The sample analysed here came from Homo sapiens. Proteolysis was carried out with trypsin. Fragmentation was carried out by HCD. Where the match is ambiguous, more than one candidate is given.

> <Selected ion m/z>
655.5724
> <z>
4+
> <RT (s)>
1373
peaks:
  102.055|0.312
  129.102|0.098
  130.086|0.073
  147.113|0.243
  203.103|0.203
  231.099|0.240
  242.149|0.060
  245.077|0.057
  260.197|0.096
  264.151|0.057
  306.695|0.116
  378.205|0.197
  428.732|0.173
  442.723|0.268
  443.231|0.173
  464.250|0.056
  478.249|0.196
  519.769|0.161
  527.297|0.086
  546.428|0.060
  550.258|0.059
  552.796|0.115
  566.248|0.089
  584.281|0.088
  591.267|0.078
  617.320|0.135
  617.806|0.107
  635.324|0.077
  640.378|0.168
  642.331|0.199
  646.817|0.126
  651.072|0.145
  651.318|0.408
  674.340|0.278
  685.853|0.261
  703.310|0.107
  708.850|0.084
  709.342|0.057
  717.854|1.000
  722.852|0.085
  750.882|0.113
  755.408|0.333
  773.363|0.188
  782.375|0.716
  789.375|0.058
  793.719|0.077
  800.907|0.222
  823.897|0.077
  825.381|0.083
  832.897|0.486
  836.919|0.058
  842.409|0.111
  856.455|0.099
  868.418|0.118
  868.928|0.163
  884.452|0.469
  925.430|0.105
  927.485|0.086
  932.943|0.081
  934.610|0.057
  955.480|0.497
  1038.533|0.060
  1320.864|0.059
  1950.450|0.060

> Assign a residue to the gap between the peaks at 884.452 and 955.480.
Gap of 71.028 observed, consistent with residue mass 71.037 for alanine (A).

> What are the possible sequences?
LQRELDEATESNEAM[+15.9949]GREVNALK [very high]

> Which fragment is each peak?
immonium E 102.055; y1-H2O 129.102; y1-NH3 130.086; y1 147.113; internal TE-CO 203.103; internal TE 231.099; b2 242.149; internal DE 245.077; y2 260.197; b4++ 264.151; b6++ 378.205; b7++ 442.723; b8++ 478.249; b9-H2O++ 519.769; b4 527.297; y10++ 552.796; b10-H2O++ 584.281; y11++ 617.320; b5 640.378; prec-H2O++++ 651.072; prec-NH3++++ 651.318; y12++ 674.340; y13-CH4SO++ 685.853; y13-H2O++ 708.850; y13-NH3++ 709.342; y13++ 717.854; b6 755.408; y14-H2O++ 773.363; y14++ 782.375; y15-H2O++ 823.897; y15++ 832.897; a7 856.455; y16++ 868.418; b7 884.452; a8 927.485; y17++ 932.943; b8 955.480; b9-H2O 1038.533

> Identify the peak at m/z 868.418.
The signal at m/z 868.418 corresponds to y16++, namely the last 16 residues (ATESNEAMGREVNALK), charge 2+.

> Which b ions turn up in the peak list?
b2, b4, b5, b6, b7 and b8.